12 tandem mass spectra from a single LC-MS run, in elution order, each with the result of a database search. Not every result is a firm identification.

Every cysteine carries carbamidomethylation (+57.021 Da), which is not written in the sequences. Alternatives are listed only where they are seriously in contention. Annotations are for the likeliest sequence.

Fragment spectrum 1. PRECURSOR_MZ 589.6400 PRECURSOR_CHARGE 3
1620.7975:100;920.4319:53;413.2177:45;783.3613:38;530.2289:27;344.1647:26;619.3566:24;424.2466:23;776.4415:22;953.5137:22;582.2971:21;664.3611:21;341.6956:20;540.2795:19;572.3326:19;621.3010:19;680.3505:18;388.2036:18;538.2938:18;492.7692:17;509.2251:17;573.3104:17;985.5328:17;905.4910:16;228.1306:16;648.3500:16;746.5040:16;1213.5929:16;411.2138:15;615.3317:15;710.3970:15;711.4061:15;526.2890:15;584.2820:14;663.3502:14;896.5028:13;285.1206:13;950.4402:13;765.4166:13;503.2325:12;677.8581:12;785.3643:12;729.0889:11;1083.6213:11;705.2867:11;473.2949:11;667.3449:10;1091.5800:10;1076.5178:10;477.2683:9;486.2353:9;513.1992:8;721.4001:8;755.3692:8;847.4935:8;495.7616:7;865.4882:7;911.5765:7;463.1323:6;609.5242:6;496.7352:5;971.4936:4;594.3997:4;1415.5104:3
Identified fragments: 413.2177 (y3 +HEK) | 526.2890 (y4 +I) | 663.3502 (y5 +H) | 776.4415 (y6 +I) | 847.4935 (y7 +A) | 424.2466 (y7²⁺) | 492.7692 (y8²⁺ +H) | 1083.6213 (y9 +V) | 530.2289 (b5) | 783.3613 (b8 +PGV) | 920.4319 (b9 +H) | 621.3010 (b12²⁺ +AIH) | 677.8581 (b13²⁺ +I) | 1620.7975 (b15 +HE)
First choice: M(ox)T(-h2o)GLEPGVHAIHIHEK
Assignment confidence: 65%
Other contenders: M(ox)TGLE(-h2o)PGVHAIHIHEK (confidence 20%)

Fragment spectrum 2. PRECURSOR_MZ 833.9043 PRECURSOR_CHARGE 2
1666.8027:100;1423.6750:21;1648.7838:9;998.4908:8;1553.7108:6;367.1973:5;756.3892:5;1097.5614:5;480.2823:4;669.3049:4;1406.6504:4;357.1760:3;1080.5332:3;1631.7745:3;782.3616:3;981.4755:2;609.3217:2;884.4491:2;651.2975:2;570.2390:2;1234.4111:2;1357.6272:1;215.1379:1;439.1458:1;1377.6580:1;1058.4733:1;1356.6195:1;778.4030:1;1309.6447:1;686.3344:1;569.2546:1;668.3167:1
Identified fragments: 367.1973 (y3 +GYK) | 480.2823 (y4 +L) | 609.3217 (y5 +E) | 756.3892 (y6 +F) | 884.4491 (y7 +Q) | 998.4908 (y8 +N) | 1097.5614 (y9 +V) | 1553.7108 (y13) | 570.2390 (b5) | 669.3049 (b6 +V) | 1058.4733 (b9 +NQF) | 1357.6272 (b12 +ELG) | 981.4755 (y8-NH3) | 1080.5332 (y9-NH3) | 1309.6447 (y11-H2O) | 1406.6504 (y12-H2O) | 651.2975 (b6-H2O) | 215.1379 (a2)
First choice: LEN(-nh3)TEVNQFELGYK
Assignment confidence: 50%

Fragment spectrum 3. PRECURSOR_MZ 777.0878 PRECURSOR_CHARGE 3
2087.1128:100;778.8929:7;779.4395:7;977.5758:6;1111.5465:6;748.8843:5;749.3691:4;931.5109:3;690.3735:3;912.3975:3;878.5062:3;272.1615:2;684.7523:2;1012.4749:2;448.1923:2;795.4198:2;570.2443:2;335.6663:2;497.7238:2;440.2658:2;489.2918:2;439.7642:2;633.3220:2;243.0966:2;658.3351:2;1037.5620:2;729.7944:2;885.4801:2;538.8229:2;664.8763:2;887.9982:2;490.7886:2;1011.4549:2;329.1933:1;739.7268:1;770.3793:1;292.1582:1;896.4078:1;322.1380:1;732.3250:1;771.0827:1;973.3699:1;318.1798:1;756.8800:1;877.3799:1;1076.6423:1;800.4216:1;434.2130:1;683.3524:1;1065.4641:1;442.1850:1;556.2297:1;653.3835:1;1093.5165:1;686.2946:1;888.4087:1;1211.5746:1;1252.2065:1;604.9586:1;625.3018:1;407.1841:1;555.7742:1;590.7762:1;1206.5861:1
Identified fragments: 779.4395 (y7) | 878.5062 (y8 +V) | 977.5758 (y9 +V) | 489.2918 (y9²⁺) | 1076.6423 (y10 +V) | 538.8229 (y10²⁺) | 2087.1128 (y19) | 771.0827 (p-NH3³⁺)
First choice: LQPESQNLNEVVVVGYGVQKK with an M+1 precursor
Assignment confidence: 30%
Other contenders: LQPESQN(deam)LNEVVVVGYGVQKK (confidence 20%); LQPESQNLN(deam)EVVVVGYGVQKK (confidence 20%); LQPESQ(deam)NLNEVVVVGYGVQKK (confidence 15%)

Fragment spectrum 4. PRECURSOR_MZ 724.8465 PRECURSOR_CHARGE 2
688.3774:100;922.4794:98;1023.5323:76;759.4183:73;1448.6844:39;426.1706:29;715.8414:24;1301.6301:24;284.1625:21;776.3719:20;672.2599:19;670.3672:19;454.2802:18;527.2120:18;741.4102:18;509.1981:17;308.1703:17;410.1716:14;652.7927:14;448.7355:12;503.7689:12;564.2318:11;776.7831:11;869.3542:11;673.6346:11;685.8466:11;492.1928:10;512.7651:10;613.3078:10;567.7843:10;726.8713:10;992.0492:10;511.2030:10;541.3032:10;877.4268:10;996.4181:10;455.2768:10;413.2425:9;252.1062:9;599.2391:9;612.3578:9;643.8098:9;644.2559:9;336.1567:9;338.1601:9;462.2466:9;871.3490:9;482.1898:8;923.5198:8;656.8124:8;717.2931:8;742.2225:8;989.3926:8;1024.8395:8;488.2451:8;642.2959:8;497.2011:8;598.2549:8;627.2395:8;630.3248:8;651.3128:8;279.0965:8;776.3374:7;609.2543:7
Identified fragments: 454.2802 (y4) | 541.3032 (y5 +S) | 688.3774 (y6 +F) | 759.4183 (y7 +A) | 922.4794 (y8 +Y) | 1023.5323 (y9 +T) | 1301.6301 (y11 +DY) | 651.3128 (y11²⁺) | 426.1706 (b3 +FDY) | 527.2120 (b4 +T) | 670.3672 (y6-H2O) | 741.4102 (y7-H2O) | 642.2959 (y11-H2O²⁺) | 509.1981 (b4-H2O) | 672.2599 (b5-H2O) | 715.8414 (p-H2O²⁺) | 1448.6844 (p) | 279.0965 (int. DY) | 308.1703 (int. GLH) | 336.1567 (int. TYA)
First choice: FDYTYAFSGLHK
Assignment confidence: 99%

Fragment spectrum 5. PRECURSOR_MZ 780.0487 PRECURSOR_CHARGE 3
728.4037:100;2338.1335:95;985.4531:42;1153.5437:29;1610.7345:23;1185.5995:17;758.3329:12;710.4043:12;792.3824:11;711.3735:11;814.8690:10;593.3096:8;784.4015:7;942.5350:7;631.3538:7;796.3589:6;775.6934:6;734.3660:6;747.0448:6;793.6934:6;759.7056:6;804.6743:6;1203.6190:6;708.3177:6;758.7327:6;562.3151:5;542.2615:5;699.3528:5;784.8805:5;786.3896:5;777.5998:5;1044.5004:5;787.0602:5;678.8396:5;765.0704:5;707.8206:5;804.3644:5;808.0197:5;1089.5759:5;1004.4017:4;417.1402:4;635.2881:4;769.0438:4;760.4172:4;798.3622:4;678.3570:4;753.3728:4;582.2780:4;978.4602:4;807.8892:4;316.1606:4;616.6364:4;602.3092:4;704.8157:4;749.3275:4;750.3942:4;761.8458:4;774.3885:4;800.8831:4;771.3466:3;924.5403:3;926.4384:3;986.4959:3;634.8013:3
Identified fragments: no ion series assigned
First choice: not identified

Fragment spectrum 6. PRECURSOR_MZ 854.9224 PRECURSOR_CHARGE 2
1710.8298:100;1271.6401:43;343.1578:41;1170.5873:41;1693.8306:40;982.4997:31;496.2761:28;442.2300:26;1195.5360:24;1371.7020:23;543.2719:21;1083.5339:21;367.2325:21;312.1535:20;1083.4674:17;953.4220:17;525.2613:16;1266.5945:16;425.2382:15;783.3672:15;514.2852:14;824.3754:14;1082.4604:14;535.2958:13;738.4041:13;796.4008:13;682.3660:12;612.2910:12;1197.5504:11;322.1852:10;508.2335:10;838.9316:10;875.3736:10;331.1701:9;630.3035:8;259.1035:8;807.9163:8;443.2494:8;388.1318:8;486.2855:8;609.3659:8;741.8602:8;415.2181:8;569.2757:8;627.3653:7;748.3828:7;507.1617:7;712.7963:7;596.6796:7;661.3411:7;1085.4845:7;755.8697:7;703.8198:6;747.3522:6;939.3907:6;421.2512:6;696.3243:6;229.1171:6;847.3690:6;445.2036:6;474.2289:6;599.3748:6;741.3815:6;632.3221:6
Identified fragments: 824.3754 (y7) | 953.4220 (y8 +E) | 1082.4604 (y9 +E) | 1195.5360 (y10 +L) | 1266.5945 (y11 +A) | 443.2494 (b4) | 514.2852 (b5 +A) | 627.3653 (b6 +L) | 415.2181 (y4-NH3) | 312.1535 (b3-H2O) | 425.2382 (b4-H2O) | 496.2761 (b5-H2O) | 609.3659 (b6-H2O) | 738.4041 (b7-H2O) | 599.3748 (a6) | 1083.4674 (y9 13C)
First choice: ESILALEENYDN(deam)GLK
Assignment confidence: 55%

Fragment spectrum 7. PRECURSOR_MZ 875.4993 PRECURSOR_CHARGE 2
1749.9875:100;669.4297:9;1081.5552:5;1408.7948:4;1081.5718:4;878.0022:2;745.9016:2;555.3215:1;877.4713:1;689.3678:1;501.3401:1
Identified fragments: 501.3401 (y4) | 669.4297 (y6 +PA) | 1408.7948 (y13) | 555.3215 (b5) | 1081.5718 (b10) | 689.3678 (b13²⁺ +PAQ) | 745.9016 (b14²⁺ +L) | 1749.9875 (p)
First choice: LIDGRPSNIDPAQLLK
Assignment confidence: 90%

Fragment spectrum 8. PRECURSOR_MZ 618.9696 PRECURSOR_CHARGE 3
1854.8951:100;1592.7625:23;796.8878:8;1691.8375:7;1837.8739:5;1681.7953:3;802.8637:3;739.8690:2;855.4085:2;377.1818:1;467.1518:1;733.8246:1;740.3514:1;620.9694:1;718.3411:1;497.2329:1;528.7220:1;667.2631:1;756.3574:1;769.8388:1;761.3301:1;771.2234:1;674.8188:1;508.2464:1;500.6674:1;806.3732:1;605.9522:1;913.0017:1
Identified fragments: no ion series assigned
First choice: not identified

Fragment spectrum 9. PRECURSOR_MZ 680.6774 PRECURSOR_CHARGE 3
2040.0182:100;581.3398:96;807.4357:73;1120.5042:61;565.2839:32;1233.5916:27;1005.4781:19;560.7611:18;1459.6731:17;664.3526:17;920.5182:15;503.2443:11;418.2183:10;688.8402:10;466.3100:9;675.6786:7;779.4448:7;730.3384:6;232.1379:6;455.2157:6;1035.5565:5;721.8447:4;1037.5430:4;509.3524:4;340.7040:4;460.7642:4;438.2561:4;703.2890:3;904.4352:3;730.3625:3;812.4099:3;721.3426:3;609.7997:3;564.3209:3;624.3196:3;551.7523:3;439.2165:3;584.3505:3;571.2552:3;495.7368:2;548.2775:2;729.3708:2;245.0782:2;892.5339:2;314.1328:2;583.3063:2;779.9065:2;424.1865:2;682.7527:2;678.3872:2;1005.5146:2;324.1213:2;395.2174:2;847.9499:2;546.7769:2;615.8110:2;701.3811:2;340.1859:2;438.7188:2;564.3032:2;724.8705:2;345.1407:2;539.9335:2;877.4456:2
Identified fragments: 232.1379 (y2 +GR) | 418.2183 (y3 +W) | 565.2839 (y4 +F) | 664.3526 (y5 +V) | 438.7188 (y7²⁺ +T(-h2o)E) | 1005.4781 (y8 +E) | 503.2443 (y8²⁺) | 1120.5042 (y9 +D) | 560.7611 (y9²⁺) | 1233.5916 (y10 +I) | 1459.6731 (y12 +PE) | 730.3384 (y12²⁺) | 466.3100 (b4) | 581.3398 (b5 +D) | 678.3872 (b6 +P) | 807.4357 (b7 +E) | 920.5182 (b8 +I) | 460.7642 (b8²⁺) | 1035.5565 (b9 +D) | 624.3196 (b11²⁺ +ET(-h2o)) | 688.8402 (b12²⁺ +E) | 551.7523 (y9-H2O²⁺) | 721.3426 (y12-H2O²⁺) | 721.8447 (y12-NH3²⁺) | 564.3209 (b5-NH3) | 395.2174 (b7-H2O²⁺) | 615.8110 (b11-NH3²⁺) | 729.3708 (b13-H2O²⁺) | 779.4448 (a7) | 2040.0182 (p) | 245.0782 (int. DE) | 340.1859 (int. PEI) | 455.2157 (int. DPEI)
First choice: RLPVDPEIDET(-h2o)EVFWGR
Assignment confidence: 80%
Other contenders: RLPVDPEIDE(-h2o)TEVFWGR (confidence 5%)

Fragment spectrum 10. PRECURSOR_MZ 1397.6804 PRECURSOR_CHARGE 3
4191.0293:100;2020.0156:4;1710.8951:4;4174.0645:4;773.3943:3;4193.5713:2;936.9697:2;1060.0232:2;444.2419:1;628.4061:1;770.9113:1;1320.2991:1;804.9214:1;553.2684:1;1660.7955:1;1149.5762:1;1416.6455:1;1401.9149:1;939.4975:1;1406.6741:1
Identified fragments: 628.4061 (y6) | 804.9214 (y16²⁺) | 936.9697 (y18²⁺ +YT) | 2020.0156 (y19 +F) | 1660.7955 (y31²⁺) | 4191.0293 (p)
First choice: NGLVSMLGVTN(deam)GNLNQSNEEVFYTAGPNTNTTHSPSILAK
Assignment confidence: 25%
Other contenders: N(deam)GLVSMLGVTNGNLNQSNEEVFYTAGPNTNTTHSPSILAK (confidence 15%); NGLVSMLGVTNGNLN(deam)QSNEEVFYTAGPNTNTTHSPSILAK (confidence 5%); NGLVSMLGVTNGN(deam)LNQSNEEVFYTAGPNTNTTHSPSILAK (confidence 5%)

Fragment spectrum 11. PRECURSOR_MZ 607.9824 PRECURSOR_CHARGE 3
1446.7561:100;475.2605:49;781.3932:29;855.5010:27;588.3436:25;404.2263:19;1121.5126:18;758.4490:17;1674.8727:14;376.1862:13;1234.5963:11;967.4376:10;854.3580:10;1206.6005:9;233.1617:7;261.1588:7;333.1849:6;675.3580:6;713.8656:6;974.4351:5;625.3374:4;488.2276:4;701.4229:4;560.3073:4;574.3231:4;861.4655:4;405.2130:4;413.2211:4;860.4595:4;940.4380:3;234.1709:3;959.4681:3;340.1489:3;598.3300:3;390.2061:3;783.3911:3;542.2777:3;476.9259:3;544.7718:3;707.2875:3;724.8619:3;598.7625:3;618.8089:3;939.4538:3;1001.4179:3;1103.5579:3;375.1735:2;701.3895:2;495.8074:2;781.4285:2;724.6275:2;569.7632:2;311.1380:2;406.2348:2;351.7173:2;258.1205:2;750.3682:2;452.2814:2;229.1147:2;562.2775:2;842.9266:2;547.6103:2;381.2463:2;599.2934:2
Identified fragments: 333.1849 (y3 +GTR) | 404.2263 (y4 +A) | 475.2605 (y5 +A) | 588.3436 (y6 +I) | 701.4229 (y7 +L) | 758.4490 (y8 +G) | 855.5010 (y9 +P) | 560.3073 (y11²⁺ +E(na)I) | 675.3580 (y13²⁺ +TE) | 1446.7561 (y14 +P) | 781.3932 (y15²⁺ +D) | 1674.8727 (y16 +L) | 261.1588 (b2 +FL) | 376.1862 (b3 +D) | 854.3580 (b7) | 967.4376 (b8 +I) | 1121.5126 (b10 +PG) | 1234.5963 (b11 +L) | 233.1617 (a2) | 1206.6005 (a11) | 381.2463 (int. IPGL)
First choice: FLDPTEEIPGLIAAGTR plus a sodium ion in place of a proton (+21.982 Da), site not determined
Assignment confidence: 90%

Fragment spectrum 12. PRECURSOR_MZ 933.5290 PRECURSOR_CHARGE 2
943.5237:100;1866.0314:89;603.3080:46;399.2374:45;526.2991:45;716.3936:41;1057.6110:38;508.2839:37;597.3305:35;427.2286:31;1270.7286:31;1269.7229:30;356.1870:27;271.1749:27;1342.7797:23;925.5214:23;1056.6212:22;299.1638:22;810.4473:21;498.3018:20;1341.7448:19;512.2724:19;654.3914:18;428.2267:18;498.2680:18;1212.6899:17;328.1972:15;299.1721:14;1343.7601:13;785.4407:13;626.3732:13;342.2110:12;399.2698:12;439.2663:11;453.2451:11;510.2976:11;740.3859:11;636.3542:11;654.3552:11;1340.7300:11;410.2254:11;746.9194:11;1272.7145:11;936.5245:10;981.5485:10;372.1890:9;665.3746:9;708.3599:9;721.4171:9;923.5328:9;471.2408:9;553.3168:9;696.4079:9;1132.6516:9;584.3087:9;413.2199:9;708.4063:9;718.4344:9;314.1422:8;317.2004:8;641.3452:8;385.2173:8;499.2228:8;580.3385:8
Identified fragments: 603.3080 (y6) | 716.3936 (y7 +L) | 943.5237 (y10 +GAV) | 1056.6212 (y11 +I) | 1212.6899 (y13 +GV) | 1269.7229 (y14 +G) | 1340.7300 (y15 +A) | 299.1721 (b4) | 356.1870 (b5 +G) | 427.2286 (b6 +A) | 526.2991 (b7 +V) | 597.3305 (b8 +A) | 654.3552 (b9 +G) | 810.4473 (b11 +GV) | 923.5328 (b12 +I) | 508.2839 (b7-H2O) | 636.3542 (b9-H2O) | 1132.6516 (b15-H2O) | 271.1749 (a4) | 328.1972 (a5) | 399.2374 (a6) | 498.3018 (a7) | 1270.7286 (y14 13C)
First choice: GAGIGAVAGGVIGAVLGNN(deam)LGK
Assignment confidence: 45%
Other contenders: GAGIGAVAGGVIGAVLGN(deam)NLGK (confidence 35%)

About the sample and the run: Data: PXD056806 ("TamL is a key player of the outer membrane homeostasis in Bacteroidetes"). The sample comes from Flavobacterium johnsoniae. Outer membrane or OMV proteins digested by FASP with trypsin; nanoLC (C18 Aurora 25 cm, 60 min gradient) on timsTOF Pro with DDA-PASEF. Protein cleavage by trypsin. The data come from timsTOF Pro.